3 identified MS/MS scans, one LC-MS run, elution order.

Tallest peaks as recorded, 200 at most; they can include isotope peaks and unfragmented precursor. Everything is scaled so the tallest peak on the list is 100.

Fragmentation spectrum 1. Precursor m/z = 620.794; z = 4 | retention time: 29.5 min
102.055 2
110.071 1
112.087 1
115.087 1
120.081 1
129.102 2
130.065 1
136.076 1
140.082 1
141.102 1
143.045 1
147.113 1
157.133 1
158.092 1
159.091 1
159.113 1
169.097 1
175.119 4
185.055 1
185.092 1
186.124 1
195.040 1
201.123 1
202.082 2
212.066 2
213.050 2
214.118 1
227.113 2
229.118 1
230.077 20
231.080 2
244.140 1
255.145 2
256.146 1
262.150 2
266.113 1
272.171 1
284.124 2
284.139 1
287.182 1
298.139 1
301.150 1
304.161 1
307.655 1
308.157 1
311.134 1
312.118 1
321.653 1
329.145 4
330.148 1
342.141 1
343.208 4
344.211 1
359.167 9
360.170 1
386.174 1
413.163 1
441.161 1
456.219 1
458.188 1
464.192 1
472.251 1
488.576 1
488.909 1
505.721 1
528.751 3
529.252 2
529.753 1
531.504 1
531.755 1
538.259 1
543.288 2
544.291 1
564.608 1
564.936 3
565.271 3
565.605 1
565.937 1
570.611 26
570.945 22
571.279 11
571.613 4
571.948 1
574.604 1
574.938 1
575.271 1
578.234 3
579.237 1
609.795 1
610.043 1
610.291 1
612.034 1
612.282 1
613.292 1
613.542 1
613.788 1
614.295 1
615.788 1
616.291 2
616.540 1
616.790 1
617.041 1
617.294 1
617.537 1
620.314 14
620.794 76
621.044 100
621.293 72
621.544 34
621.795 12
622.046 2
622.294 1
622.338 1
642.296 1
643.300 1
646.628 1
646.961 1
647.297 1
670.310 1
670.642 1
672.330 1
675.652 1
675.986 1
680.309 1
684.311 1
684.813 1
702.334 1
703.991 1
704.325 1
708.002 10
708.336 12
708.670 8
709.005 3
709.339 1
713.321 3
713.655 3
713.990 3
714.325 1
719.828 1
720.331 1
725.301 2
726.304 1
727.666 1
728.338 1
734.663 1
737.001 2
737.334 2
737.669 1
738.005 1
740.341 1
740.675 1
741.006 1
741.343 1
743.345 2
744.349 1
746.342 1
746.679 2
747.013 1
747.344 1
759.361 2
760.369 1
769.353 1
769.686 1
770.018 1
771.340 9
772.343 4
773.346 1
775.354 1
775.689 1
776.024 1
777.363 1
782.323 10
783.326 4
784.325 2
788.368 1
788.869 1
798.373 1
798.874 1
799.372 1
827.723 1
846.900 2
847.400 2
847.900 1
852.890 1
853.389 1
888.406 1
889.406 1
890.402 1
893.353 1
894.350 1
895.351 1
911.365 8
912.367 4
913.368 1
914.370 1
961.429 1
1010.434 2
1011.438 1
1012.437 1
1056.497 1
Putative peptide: SRDPWEPPREGREESEAEAPR
Assignment confidence: firm
Interpreted peaks:
- 175.119: y(1)
- 272.171: y(2)
- 343.208: y(3)
- 472.251: y(4)
- 543.288: y(5)
- 672.330: y(6)
- 759.361: y(7)
- 888.406: y(8)
- 615.788: y(11)++
- 680.309: y(12)++
- 538.259: y(14)+++
- 570.611: y(15)+++
- 675.652: y(17)+++
- 708.002: y(18)+++
- 746.342: y(19)+++
- 798.373: y(20)+++
- 244.140: b(2)
- 359.167: b(3)
- 456.219: b(4)
- 642.296: b(5)
- 321.653: b(5)++
- 771.340: b(6)
- 386.174: b(6)++
- 488.576: b(12)+++
- 574.604: b(14)+++
- 646.628: b(16)+++
- 670.310: b(17)+++
- 713.321: b(18)+++
- 737.001: b(19)+++
- 769.353: b(20)+++
- 158.092: y(1)-NH3
- 255.145: y(2)-NH3
- 846.900: y(15)-NH3++
- 227.113: b(2)-NH3
- 342.141: b(3)-NH3
- 788.368: b(13)-NH3++
- 852.890: b(14)-NH3++
- 743.345: a(6)
- 616.291: precursor-H2O++++
- 616.540: precursor-NH3++++
- 620.794: precursor++++
- 141.102: internal-AP-CO
- 169.097: internal-AP
- 256.146: internal-PW-CO
- 284.139: internal-PW
- 298.139: internal-EAP
- 102.055: imm. E
- 112.087: imm. R-NH3
- 159.091: imm. W
- 344.211: y(3) isotope
- 360.170: b(3) isotope
- 488.909: b(12)+++ isotope
- 544.291: y(5) isotope
- 570.945: y(15)+++ isotope
- 571.279: y(15)+++ 2nd isotope
- 571.613: y(15)+++ 3rd isotope
- 574.938: b(14)+++ isotope
- 575.271: b(14)+++ 2nd isotope
- 616.790: precursor-NH3++++ isotope
- 617.041: precursor-NH3++++ 2nd isotope
- 617.294: precursor-NH3++++ 3rd isotope
- 621.044: precursor++++ isotope
- 621.293: precursor++++ 2nd isotope
- 621.544: precursor++++ 3rd isotope
- 643.300: b(5) isotope
- 646.961: b(16)+++ isotope
- 647.297: b(16)+++ 2nd isotope
- 670.642: b(17)+++ isotope
- 675.986: y(17)+++ isotope
- 708.336: y(18)+++ isotope
- 708.670: y(18)+++ 2nd isotope
- 709.005: y(18)+++ 3rd isotope
- 713.655: b(18)+++ isotope
- 713.990: b(18)+++ 2nd isotope
- 714.325: b(18)+++ 3rd isotope
- 737.334: b(19)+++ isotope
- 737.669: b(19)+++ 2nd isotope
- 738.005: b(19)+++ 3rd isotope
- 744.349: a(6) isotope
- 746.679: y(19)+++ isotope
- 747.013: y(19)+++ 2nd isotope
- 747.344: y(19)+++ 3rd isotope
- 760.369: y(7) isotope
- 769.686: b(20)+++ isotope
- 770.018: b(20)+++ 2nd isotope
- 772.343: b(6) isotope
- 773.346: b(6) 2nd isotope
- 788.869: b(13)-NH3++ isotope
- 847.400: y(15)-NH3++ isotope
- 847.900: y(15)-NH3++ 2nd isotope
- 853.389: b(14)-NH3++ isotope
- 889.406: y(8) isotope

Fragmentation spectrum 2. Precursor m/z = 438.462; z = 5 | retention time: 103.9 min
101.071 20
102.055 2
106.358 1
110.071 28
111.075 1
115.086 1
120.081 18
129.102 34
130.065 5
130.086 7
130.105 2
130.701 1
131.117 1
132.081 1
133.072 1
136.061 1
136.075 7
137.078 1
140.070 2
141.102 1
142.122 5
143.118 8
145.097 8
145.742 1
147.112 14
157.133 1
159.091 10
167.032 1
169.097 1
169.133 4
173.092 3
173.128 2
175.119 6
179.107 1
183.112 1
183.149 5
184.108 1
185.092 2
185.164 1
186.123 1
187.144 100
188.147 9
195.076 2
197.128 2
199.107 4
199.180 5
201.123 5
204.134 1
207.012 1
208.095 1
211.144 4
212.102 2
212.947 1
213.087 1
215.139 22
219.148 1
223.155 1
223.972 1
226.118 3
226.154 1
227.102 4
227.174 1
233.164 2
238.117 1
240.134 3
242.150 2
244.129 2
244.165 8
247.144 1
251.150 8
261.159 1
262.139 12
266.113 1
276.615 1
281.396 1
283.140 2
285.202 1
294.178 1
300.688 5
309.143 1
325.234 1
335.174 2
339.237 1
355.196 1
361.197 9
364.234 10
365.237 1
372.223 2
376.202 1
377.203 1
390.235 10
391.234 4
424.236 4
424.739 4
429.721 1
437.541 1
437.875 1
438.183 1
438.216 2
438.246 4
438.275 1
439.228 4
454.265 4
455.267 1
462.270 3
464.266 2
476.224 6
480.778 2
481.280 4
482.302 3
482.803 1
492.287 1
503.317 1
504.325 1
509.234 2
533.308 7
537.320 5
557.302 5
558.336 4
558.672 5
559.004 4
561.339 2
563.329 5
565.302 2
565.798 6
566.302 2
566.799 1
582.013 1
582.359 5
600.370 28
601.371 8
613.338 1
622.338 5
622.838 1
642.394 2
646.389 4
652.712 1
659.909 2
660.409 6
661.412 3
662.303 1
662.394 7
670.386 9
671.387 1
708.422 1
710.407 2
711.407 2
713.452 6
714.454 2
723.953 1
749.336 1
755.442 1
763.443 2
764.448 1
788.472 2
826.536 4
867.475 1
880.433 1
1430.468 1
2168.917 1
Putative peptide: TLQTAPEKELIHLLPIKDK via the M+1 peak
Assignment confidence: good
Interpreted peaks:
- 147.112: y(1)
- 262.139: y(2)
- 390.235: y(3)
- 503.317: y(4)
- 600.370: y(5)
- 300.688: y(5)++
- 713.452: y(6)
- 826.536: y(7)
- 482.302: y(8)++
- 659.909: y(11)++
- 723.953: y(12)++
- 788.472: y(13)++
- 558.336: y(14)+++
- 582.013: y(15)+++
- 215.139: b(2)
- 129.102: y(1)-H2O
- 130.086: y(1)-NH3
- 244.129: y(2)-H2O
- 372.223: y(3)-H2O
- 582.359: y(5)-H2O
- 197.128: b(2)-H2O
- 187.144: a(2)
- 141.102: internal-AP-CO
- 145.097: internal-TA-CO
- 169.097: internal-AP
- 173.092: internal-TA
- 183.149: internal-LP-CO
- 199.107: internal-PE-CO
- 199.180: internal-LI-CO
- 211.144: internal-LP
- 223.155: internal-IH-CO
- 227.102: internal-PE
- 227.174: internal-LI
- 242.150: internal-LQ
- 251.150: internal-IH
- 339.237: internal-PIK
- 355.196: internal-PEK
- 364.234: internal-LIH
- 454.265: internal-PIKD
- 710.407: internal-PEKELI
- 101.071: imm. Q
- 102.055: imm. E
- 110.071: imm. H
- 111.075: imm. H isotope
- 130.105: y(1)-H2O isotope
- 188.147: a(2) isotope
- 365.237: internal-LIH isotope
- 391.234: y(3) isotope
- 455.267: internal-PIKD isotope
- 482.803: y(8)++ isotope
- 504.325: y(4) isotope
- 558.672: y(14)+++ isotope
- 559.004: y(14)+++ 2nd isotope
- 601.371: y(5) isotope
- 660.409: y(11)++ isotope
- 711.407: internal-PEKELI isotope
- 714.454: y(6) isotope

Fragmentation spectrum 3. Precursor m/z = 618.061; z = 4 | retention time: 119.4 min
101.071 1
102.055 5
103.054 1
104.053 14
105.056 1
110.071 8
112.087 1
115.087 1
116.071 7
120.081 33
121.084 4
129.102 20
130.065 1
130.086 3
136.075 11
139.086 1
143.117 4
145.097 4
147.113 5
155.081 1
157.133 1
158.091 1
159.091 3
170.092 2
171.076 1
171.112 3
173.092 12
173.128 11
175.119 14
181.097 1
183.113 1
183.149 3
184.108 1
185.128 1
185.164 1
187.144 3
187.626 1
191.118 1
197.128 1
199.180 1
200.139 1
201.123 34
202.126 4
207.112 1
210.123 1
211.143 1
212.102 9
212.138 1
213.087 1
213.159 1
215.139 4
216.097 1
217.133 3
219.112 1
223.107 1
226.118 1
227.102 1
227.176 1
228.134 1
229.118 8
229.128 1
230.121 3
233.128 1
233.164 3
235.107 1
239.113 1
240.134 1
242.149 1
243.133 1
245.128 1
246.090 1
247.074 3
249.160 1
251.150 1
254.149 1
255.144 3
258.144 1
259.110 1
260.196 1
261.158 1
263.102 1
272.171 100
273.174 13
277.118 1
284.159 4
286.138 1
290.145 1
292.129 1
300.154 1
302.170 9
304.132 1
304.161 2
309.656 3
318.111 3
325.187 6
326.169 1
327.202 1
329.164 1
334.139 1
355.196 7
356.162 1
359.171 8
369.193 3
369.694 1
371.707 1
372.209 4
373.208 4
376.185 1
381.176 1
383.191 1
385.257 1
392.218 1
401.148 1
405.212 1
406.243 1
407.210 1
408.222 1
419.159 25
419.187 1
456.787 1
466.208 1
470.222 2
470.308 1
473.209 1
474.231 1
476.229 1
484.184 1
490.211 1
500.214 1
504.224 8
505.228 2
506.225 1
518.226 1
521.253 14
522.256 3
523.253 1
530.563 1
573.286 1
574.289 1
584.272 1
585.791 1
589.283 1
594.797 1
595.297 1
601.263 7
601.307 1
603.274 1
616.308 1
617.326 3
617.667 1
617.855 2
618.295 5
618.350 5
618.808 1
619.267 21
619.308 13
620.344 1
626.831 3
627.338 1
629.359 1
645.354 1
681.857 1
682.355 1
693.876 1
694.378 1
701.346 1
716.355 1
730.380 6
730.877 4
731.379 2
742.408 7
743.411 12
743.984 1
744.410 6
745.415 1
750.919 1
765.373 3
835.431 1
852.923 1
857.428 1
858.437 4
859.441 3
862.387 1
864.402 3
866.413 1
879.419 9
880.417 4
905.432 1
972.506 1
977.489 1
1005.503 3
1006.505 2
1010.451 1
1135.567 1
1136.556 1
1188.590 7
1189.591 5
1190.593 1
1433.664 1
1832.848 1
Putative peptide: KFMNPFNMPNLYQKLESDPR
Assignment confidence: good
Interpreted peaks:
- 175.119: y(1)
- 272.171: y(2)
- 474.231: y(4)
- 603.274: y(5)
- 716.355: y(6)
- 972.506: y(8)
- 1135.567: y(9)
- 681.857: y(11)++
- 730.380: y(12)++
- 852.923: y(14)++
- 407.210: b(3)
- 521.253: b(4)
- 309.656: b(5)++
- 765.373: b(6)
- 383.191: b(6)++
- 879.419: b(7)
- 1010.451: b(8)
- 158.091: y(1)-NH3
- 255.144: y(2)-NH3
- 504.224: b(4)-NH3
- 862.387: b(7)-NH3
- 184.108: internal-NP-CO
- 200.139: internal-NL-CO
- 212.102: internal-NP
- 213.087: internal-DP
- 215.139: internal-LE-CO
- 217.133: internal-PF-CO
- 228.134: internal-NL
- 243.133: internal-LE
- 245.128: internal-PF
- 246.090: internal-MN
- 292.129: internal-YQ
- 325.187: internal-PNL
- 359.171: internal-NPF
- 405.212: internal-LYQ
- 490.211: internal-FMNP
- 616.308: internal-PNLYQ
- 101.071: imm. Q
- 102.055: imm. E
- 104.053: imm. M
- 112.087: imm. R-NH3
- 120.081: imm. F
- 136.075: imm. Y
- 105.056: imm. M isotope
- 121.084: imm. F isotope
- 273.174: y(2) isotope
- 505.228: b(4)-NH3 isotope
- 522.256: b(4) isotope
- 682.355: y(11)++ isotope
- 730.877: y(12)++ isotope
- 731.379: y(12)++ 2nd isotope
- 880.417: b(7) isotope

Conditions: The biological source of the sample is Homo sapiens. The sample was digested using trypsin. For these spectra the fragmentation method was HCD.